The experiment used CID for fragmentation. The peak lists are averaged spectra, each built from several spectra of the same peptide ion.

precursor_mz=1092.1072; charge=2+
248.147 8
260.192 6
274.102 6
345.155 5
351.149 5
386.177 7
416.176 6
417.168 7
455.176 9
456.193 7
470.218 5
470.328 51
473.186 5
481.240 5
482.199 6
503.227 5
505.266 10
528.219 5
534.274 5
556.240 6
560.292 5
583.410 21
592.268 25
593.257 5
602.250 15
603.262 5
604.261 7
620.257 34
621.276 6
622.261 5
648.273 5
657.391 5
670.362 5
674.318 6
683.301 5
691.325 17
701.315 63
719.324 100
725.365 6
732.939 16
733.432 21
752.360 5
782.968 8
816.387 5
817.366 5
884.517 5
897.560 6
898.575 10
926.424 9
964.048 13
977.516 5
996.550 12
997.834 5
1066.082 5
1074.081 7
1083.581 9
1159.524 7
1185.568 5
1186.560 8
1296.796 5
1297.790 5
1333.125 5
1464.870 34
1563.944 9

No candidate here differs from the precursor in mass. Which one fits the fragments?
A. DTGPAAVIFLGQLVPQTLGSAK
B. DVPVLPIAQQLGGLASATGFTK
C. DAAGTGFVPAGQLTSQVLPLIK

C
b and y ion matches: 2 for A, 2 for B and 15 for C.

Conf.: confident
Marked peaks: 260.192 y(2), 416.176 b(5), 455.176 b(6)-18, 470.328 y(4), 473.186 b(6), 583.410 y(5), 592.268 a(7), 602.250 b(7)-18, 603.262 b(7)-18 iso1, 620.257 b(7), 691.325 a(8), 701.315 b(8)-18, 719.324 b(8), 732.939 y(14)(2+), 733.432 y(14)(2+) iso1, 816.387 b(9), 884.517 y(17)(2+), 897.560 y(8), 926.424 b(11)-18, 1083.581 precursor-17(2+), 1185.568 b(13), 1296.796 y(12), 1297.790 y(12) iso1, 1464.870 y(14), 1563.944 y(15)